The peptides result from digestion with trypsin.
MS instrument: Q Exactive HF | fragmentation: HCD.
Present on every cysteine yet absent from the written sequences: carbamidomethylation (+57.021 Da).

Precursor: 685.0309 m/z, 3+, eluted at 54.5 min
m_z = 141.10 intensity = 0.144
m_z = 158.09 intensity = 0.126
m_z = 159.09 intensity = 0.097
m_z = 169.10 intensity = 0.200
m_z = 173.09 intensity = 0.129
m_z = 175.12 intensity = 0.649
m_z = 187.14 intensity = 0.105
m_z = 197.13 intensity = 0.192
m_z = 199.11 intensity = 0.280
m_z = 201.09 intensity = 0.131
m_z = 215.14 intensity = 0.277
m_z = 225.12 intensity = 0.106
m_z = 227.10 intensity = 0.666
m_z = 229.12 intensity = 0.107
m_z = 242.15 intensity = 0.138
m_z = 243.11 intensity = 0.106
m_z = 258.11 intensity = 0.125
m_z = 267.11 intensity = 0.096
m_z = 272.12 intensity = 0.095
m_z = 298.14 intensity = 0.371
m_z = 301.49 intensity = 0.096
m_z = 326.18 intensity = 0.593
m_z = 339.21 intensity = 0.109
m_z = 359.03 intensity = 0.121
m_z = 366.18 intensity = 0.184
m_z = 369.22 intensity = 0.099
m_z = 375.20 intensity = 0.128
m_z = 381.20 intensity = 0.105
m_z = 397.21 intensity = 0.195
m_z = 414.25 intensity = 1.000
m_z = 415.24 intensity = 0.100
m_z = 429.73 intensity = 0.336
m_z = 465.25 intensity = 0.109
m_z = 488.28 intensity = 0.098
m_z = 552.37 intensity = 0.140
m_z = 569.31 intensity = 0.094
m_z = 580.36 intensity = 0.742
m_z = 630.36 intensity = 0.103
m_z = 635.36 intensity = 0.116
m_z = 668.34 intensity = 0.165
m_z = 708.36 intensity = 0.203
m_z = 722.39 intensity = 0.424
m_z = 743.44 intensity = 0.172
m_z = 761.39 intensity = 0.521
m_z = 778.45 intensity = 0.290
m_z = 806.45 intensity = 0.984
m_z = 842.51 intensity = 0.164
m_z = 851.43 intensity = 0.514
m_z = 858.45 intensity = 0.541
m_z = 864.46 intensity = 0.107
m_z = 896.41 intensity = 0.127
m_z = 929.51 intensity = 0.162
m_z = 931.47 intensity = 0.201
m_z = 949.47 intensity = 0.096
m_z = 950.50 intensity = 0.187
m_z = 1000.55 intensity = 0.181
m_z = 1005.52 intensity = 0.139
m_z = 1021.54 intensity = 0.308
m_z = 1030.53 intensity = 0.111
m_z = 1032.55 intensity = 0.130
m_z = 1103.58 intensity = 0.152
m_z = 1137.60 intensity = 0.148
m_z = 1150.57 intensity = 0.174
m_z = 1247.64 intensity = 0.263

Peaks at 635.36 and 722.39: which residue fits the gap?
Taking the difference yields 87.03, in agreement with serine (S), residue mass 87.03.

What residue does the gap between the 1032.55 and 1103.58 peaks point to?
The spacing comes out at 71.03. That corresponds to alanine (A), residue mass 71.04.

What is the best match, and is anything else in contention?
LRAPAAPEPEAVESFLAER
Posterior probability: 99%

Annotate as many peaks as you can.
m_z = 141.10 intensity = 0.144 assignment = n/a
m_z = 158.09 intensity = 0.126 assignment = y1-NH3
m_z = 159.09 intensity = 0.097 assignment = n/a
m_z = 169.10 intensity = 0.200 assignment = n/a
m_z = 173.09 intensity = 0.129 assignment = n/a
m_z = 175.12 intensity = 0.649 assignment = y1
m_z = 187.14 intensity = 0.105 assignment = n/a
m_z = 197.13 intensity = 0.192 assignment = n/a
m_z = 199.11 intensity = 0.280 assignment = n/a
m_z = 201.09 intensity = 0.131 assignment = n/a
m_z = 215.14 intensity = 0.277 assignment = n/a
m_z = 225.12 intensity = 0.106 assignment = n/a
m_z = 227.10 intensity = 0.666 assignment = n/a
m_z = 229.12 intensity = 0.107 assignment = n/a
m_z = 242.15 intensity = 0.138 assignment = n/a
m_z = 243.11 intensity = 0.106 assignment = n/a
m_z = 258.11 intensity = 0.125 assignment = n/a
m_z = 267.11 intensity = 0.096 assignment = n/a
m_z = 272.12 intensity = 0.095 assignment = n/a
m_z = 298.14 intensity = 0.371 assignment = int(APE)
m_z = 301.49 intensity = 0.096 assignment = n/a
m_z = 326.18 intensity = 0.593 assignment = n/a
m_z = 339.21 intensity = 0.109 assignment = b7++
m_z = 359.03 intensity = 0.121 assignment = n/a
m_z = 366.18 intensity = 0.184 assignment = n/a
m_z = 369.22 intensity = 0.099 assignment = n/a
m_z = 375.20 intensity = 0.128 assignment = y3
m_z = 381.20 intensity = 0.105 assignment = n/a
m_z = 397.21 intensity = 0.195 assignment = n/a
m_z = 414.25 intensity = 1.000 assignment = n/a
m_z = 415.24 intensity = 0.100 assignment = n/a
m_z = 429.73 intensity = 0.336 assignment = n/a
m_z = 465.25 intensity = 0.109 assignment = n/a
m_z = 488.28 intensity = 0.098 assignment = y4
m_z = 552.37 intensity = 0.140 assignment = n/a
m_z = 569.31 intensity = 0.094 assignment = n/a
m_z = 580.36 intensity = 0.742 assignment = b6
m_z = 630.36 intensity = 0.103 assignment = n/a
m_z = 635.36 intensity = 0.116 assignment = y5
m_z = 668.34 intensity = 0.165 assignment = n/a
m_z = 708.36 intensity = 0.203 assignment = n/a
m_z = 722.39 intensity = 0.424 assignment = y6
m_z = 743.44 intensity = 0.172 assignment = n/a
m_z = 761.39 intensity = 0.521 assignment = n/a
m_z = 778.45 intensity = 0.290 assignment = a8
m_z = 806.45 intensity = 0.984 assignment = b8
m_z = 842.51 intensity = 0.164 assignment = n/a
m_z = 851.43 intensity = 0.514 assignment = y7
m_z = 858.45 intensity = 0.541 assignment = n/a
m_z = 864.46 intensity = 0.107 assignment = n/a
m_z = 896.41 intensity = 0.127 assignment = n/a
m_z = 929.51 intensity = 0.162 assignment = n/a
m_z = 931.47 intensity = 0.201 assignment = b18-NH3++
m_z = 949.47 intensity = 0.096 assignment = n/a
m_z = 950.50 intensity = 0.187 assignment = y8
m_z = 1000.55 intensity = 0.181 assignment = n/a
m_z = 1005.52 intensity = 0.139 assignment = n/a
m_z = 1021.54 intensity = 0.308 assignment = y9
m_z = 1030.53 intensity = 0.111 assignment = n/a
m_z = 1032.55 intensity = 0.130 assignment = b10
m_z = 1103.58 intensity = 0.152 assignment = b11
m_z = 1137.60 intensity = 0.148 assignment = n/a
m_z = 1150.57 intensity = 0.174 assignment = y10
m_z = 1247.64 intensity = 0.263 assignment = y11

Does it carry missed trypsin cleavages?
1, namely after R2.

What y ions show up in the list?
y1, y3, y4, y5, y6, y7, y8, y9, y10 and y11.